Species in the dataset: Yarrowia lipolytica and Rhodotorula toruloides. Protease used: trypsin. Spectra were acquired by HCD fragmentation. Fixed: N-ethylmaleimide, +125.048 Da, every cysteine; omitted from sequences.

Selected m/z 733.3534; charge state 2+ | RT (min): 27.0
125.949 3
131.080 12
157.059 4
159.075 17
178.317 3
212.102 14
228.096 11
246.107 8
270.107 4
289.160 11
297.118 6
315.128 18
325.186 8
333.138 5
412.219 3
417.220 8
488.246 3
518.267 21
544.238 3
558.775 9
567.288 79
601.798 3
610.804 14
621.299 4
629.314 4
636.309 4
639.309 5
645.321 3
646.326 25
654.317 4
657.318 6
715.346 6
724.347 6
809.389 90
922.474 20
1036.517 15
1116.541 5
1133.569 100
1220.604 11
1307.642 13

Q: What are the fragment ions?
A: 289.160 y3, 417.220 y4, 518.267 y5, 646.326 y6, 809.389 y7, 922.474 y8, 1036.517 y9, 1133.569 y10, 567.288 y10++, 1220.604 y11, 610.804 y11++, 1307.642 y12, 654.317 y12++, 159.075 b2, 246.107 b3, 333.138 b4, 544.238 b6, 657.318 b7, 1116.541 y10-NH3, 558.775 y10-NH3++, 601.798 y11-H2O++, 645.321 y12-H2O++, 228.096 b3-H2O, 315.128 b4-H2O, 639.309 b7-H2O, 131.080 a2, 724.347 parent-H2O++, 212.102 int(PN), 325.186 int(PNI), 412.219 int(SPNI)

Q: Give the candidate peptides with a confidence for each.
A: SASSPNIYQTQGGR - 0.99

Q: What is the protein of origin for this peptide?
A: CDC24 calponin (FGENESH: predicted gene_13.107, A0A0K3CT66, Rhodotorula toruloides), residues 894 to 907 (shared; other genes: 1).

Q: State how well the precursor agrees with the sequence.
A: Calculated m/z: 733.3551; error: -2.4 ppm.

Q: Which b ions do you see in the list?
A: b2, b3, b4, b6 and b7.